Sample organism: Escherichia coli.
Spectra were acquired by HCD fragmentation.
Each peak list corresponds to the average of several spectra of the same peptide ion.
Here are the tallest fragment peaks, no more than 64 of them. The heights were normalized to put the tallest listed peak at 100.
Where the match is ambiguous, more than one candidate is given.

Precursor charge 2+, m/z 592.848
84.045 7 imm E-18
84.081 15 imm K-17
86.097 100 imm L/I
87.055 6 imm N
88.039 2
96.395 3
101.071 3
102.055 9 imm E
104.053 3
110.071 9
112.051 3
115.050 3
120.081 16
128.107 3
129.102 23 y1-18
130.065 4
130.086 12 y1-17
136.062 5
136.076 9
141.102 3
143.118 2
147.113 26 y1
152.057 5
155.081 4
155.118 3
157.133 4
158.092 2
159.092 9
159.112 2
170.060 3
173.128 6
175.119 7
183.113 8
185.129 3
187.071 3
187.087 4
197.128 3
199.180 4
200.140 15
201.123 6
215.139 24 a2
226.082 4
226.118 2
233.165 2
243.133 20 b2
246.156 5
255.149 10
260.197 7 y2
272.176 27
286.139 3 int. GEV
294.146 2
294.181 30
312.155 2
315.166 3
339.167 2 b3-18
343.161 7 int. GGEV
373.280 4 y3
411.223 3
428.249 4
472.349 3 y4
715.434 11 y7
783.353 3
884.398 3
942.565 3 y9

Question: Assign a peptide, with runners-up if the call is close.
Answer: IENIGGEVLIK (confidence 99%)